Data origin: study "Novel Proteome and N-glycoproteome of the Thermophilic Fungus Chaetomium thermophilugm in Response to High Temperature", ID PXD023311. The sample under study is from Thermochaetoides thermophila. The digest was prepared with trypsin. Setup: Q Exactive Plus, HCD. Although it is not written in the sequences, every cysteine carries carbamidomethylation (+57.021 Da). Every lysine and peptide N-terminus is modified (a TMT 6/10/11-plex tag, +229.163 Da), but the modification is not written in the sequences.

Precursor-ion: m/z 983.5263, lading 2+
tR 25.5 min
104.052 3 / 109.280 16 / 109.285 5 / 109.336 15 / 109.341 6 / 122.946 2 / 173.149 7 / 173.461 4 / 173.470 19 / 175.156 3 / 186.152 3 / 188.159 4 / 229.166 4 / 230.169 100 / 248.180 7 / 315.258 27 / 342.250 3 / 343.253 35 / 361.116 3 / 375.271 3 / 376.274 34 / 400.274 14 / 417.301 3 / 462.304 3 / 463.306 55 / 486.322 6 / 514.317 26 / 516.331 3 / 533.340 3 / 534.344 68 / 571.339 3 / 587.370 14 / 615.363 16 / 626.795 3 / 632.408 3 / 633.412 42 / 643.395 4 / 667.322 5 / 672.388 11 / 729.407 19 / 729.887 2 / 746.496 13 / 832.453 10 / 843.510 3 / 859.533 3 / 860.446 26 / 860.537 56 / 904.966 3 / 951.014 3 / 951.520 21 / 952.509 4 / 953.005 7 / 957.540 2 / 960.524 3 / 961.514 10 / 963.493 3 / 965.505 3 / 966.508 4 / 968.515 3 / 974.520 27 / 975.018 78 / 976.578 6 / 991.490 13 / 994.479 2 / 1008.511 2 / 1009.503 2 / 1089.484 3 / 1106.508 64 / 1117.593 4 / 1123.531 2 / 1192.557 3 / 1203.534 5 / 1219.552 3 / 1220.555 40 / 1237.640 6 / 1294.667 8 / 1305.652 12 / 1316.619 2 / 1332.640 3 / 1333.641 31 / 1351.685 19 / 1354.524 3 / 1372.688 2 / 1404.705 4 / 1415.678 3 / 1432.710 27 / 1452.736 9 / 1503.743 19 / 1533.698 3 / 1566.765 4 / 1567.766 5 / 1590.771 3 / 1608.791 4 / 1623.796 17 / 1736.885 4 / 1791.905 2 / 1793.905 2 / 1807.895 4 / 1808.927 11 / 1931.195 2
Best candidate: IGNTGGMMDNIVASK [secure, 99%]
Formula: C77[13C]8H146N20[15N]2O26S2
Theoretical neutral mass: 1965.0429 Da
Share of listed intensity explained: 79%
Bond coverage: 14 of 14
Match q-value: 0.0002
From protein: ATP citrate synthase (CTHT_0015950, G0S246)
Residues: 181-195
Taxon: Chaetomium thermophilum
Neutral mass: 1965.038 Da
Residues whose order the peaks leave open: none
Fragment annotation:
- y1 +K, 376.274
- y2 +S, 463.306
- y3 +A, 534.344
- y4 +V, 633.412
- y5 +I, 746.496
- y6 +N, 860.537
- y9 +MMD, 1237.640
- y10 +G, 1294.667
- y11 +G, 1351.685
- y12 +T, 1452.736
- y13 +N, 1566.765
- y14 +G, 1623.796
- b1 +I, 343.253
- b2 +G, 400.274
- b3 +N, 514.317
- b4 +T, 615.363
- b5 +G, 672.388
- b6 +G, 729.407
- b7 +M, 860.446
- b8 +M, 991.490
- b9 +D, 1106.508
- b10 +N, 1220.555
- b11 +I, 1333.641
- b12 +V, 1432.710
- b13 +A, 1503.743
- b14 +S, 1590.771
- y3-H2O, 516.331
- y6-NH3, 843.510
- b9-NH3, 1089.484
- b10-NH3, 1203.534
- b11-NH3, 1316.619
- b12-NH3, 1415.678
- a1, 315.258
- a3, 486.322
- a4, 587.370
- a7, 832.453
- a8, 963.493
- a10, 1192.557
- a11, 1305.652
- a12, 1404.705
- p-H2O++, 974.520
- p-NH3++, 975.018
- MDN internal, 361.116
- M immonium, 104.052
- cleaved tag, 230.169
- y13 isotope, 1567.766